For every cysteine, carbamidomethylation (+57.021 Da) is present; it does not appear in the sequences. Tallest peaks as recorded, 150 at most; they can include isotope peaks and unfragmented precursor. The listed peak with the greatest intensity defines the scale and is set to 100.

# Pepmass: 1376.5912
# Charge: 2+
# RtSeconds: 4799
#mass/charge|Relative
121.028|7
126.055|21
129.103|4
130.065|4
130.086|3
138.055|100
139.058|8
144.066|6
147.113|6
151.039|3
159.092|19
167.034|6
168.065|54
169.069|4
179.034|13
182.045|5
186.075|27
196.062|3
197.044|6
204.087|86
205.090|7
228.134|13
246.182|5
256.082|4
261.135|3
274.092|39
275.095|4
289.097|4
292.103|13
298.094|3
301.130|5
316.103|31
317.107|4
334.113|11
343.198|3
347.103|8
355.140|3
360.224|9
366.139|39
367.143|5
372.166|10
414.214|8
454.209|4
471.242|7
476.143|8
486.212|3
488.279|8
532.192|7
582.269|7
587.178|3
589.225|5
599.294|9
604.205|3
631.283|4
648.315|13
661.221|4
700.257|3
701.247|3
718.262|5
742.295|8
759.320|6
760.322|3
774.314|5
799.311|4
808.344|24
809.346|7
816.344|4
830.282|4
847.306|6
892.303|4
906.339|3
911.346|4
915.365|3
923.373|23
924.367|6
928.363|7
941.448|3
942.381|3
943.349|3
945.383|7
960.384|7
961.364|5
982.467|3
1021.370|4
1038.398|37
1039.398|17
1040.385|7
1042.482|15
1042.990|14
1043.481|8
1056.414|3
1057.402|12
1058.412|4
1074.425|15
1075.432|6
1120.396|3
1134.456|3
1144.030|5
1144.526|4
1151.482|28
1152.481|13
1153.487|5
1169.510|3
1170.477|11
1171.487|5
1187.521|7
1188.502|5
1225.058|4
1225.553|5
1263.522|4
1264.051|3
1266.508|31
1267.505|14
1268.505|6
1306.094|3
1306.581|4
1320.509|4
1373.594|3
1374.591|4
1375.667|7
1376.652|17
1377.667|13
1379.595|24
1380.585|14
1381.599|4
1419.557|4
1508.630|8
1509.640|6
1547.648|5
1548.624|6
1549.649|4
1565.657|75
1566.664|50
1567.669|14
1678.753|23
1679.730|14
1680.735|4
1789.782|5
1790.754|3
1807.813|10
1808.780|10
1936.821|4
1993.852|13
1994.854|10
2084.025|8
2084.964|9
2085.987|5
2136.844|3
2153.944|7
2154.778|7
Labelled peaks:
147.113 → y1
246.182 → y2
360.224 → y3
488.279 → y4
648.315 → y5
808.344 → y6
923.373 → y7
1038.398 → y8
1151.482 → y9
1266.508 → y10
1379.595 → y11
1508.630 → y12
1565.657 → y13
1678.753 → y14
1936.821 → y16
1993.852 → y17
228.134 → b2
414.214 → b3
471.242 → b4
599.294 → b5
759.320 → b6
816.344 → b7
945.383 → b8
1074.425 → b9
1187.521 → b10
1373.594 → b12
129.103 → y1-H2O
130.086 → y1-NH3
343.198 → y3-NH3
631.283 → y5-NH3
906.339 → y7-NH3
1021.370 → y8-NH3
1134.456 → y9-NH3
1547.648 → y13-H2O
1548.624 → y13-NH3
774.314 → y13-H2O 2+
1789.782 → y15-H2O
1790.754 → y15-NH3
2136.844 → y18-NH3
454.209 → b4-NH3
582.269 → b5-NH3
742.295 → b6-NH3
799.311 → b7-NH3
928.363 → b8-NH3
1056.414 → b9-H2O
1057.402 → b9-NH3
1169.510 → b10-H2O
1170.477 → b10-NH3
289.097 → internal QC
301.130 → internal NW
347.103 → internal CGE
372.166 → internal WGQ
476.143 → internal CGEE
486.212 → internal NWGQ
159.092 → immonium W
760.322 → b6 M+1
809.346 → y6 M+1
1039.398 → y8 M+1
1058.412 → b9-NH3 M+1
1075.432 → b9 M+1
1152.481 → y9 M+1
1153.487 → y9 M+2
1171.487 → b10-NH3 M+1
1267.505 → y10 M+1
1268.505 → y10 M+2
1374.591 → b12 M+1
1509.640 → y12 M+1
1566.664 → y13 M+1
1567.669 → y13 M+2
1994.854 → y17 M+1
What it could be:
- LNWGQCGEEIGELDIDDCCQNVK: 99%
Mods: only the fixed ones
Calculated monoisotopic mass: 2751.1575 Da
Precursor mass error: +3.8 ppm
Intensity explained: 47%
Bond coverage: 21 of 22
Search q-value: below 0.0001
Precursor neutral mass: 2751.168 Da
Order not fixed by the main ion series: L1-N2

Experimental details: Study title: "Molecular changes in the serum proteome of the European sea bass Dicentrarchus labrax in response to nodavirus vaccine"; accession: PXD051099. Derived from Dicentrarchus labrax. Sample conditions: material: blood serum. Digestion protease: trypsin. MS/MS acquired on Orbitrap Exploris 480.